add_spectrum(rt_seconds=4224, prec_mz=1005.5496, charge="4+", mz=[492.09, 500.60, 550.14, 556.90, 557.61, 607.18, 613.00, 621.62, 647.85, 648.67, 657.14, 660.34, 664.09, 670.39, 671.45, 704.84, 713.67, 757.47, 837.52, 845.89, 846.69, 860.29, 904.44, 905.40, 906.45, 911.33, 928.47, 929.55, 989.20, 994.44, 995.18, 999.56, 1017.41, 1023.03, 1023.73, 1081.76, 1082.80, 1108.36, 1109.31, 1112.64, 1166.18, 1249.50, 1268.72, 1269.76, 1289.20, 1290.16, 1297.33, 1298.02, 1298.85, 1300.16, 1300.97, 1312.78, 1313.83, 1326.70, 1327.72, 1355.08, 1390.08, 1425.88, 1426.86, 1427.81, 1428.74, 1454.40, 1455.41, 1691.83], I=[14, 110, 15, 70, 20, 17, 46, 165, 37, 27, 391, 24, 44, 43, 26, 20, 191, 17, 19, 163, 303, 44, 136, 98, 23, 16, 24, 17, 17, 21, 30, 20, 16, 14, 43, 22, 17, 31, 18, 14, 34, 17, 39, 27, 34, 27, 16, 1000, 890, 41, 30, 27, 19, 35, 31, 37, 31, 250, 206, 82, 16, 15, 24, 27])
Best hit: (+229.16)-VLDLSGNALEALPPGQGLGPAEPPGLPQLQSLNLSGNR, probability 90%
PTMs: a TMT 6/10/11-plex tag on the N-terminus
Theoretical neutral mass: 4018.1690 Da
Mass error: +0.1 ppm
Matched intensity: 53%
Bond coverage: 12 of 37
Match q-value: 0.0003
Precursor neutral mass: 4018.169 Da
Stretches of unproven order: V1-L4, S5-N7, L9-E10, P13-Q16, G17-G19, P20-E22, P23-L26, P27-Q30, S31-L32, N33-R38
Labelled peaks: 500.60: b8^2+, 621.62: b10^2+, 657.14: b11^2+, 660.34: y6, 664.09: y12^2+, 670.39: b4, 713.67: b12^2+, 845.89: y16^2+, 860.29: y8, 928.47: b7, 929.55: b7 isotope, 994.44: y19^2+, 1108.36: y22^2+, 1298.02: y26^2+, 1312.78: b11, 1313.83: b11 isotope, 1326.70: y12, 1327.72: y12 isotope, 1425.88: b12, 1426.86: b12 isotope

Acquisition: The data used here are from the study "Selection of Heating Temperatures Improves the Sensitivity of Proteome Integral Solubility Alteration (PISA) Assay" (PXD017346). The sample originates from Homo sapiens. The sample: material: cell line lysate. Protein digestion was performed with trypsin. Fragmentation was carried out by CID, with Orbitrap Fusion as the instrument. Fragment tolerance: 0.5 m/z.